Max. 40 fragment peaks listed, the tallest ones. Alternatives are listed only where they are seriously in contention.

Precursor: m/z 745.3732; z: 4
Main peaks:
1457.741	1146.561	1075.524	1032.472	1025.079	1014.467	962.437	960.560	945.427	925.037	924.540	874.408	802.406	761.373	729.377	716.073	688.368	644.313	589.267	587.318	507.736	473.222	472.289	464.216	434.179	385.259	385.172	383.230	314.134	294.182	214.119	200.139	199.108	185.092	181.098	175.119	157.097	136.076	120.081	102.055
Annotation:
- y1 +R, 175.119
- y3 +PL, 385.259
- y4 +S, 472.289
- y5 +D, 587.318
- y6 +T, 688.368
- y7 +N, 802.406
- y8 +C[Carbamidomethyl], 962.437
- y9 +L, 1075.524
- y10 +A, 1146.561
- y13 +PTI, 1457.741
- y13^2, 729.377
- b4, 434.179
- b6 +PL, 644.313
- b8 +TE, 874.408
- b9^2 +A, 473.222
- b10 +S, 1032.472
- b14^2, 761.373
- b9-H2O^2, 464.216
- b10-H2O, 1014.467
- b10-H2O^2, 507.736
- b11-H2O^2, 589.267
- internal SP-CO, 157.097
- internal PT-H2O, 181.098
- internal SP, 185.092
- internal PT, 199.108
- internal VN, 214.119
- internal PTIA, 383.230
- Imm-E, 102.055
- Imm-Y, 136.076
Best hit: AD[Dehydrated]HQPLTEASYVNIPTIALC[Carbamidomethyl]NTDSPLR, tentative, 45%; AD[Dehydrated]HQPLTEASYVNLPTIALC[Carbamidomethyl]NTDSPLR, tentative, 45%
I/L variants: identical fragment masses.
Measured neutral mass: 2977.464 Da

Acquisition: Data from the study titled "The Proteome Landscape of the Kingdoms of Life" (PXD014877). The sample: organism: Gallus gallus; fraction: high-pH fraction 7. For digestion, trypsin was used. MS2 spectra: HCD, acquired on Q Exactive.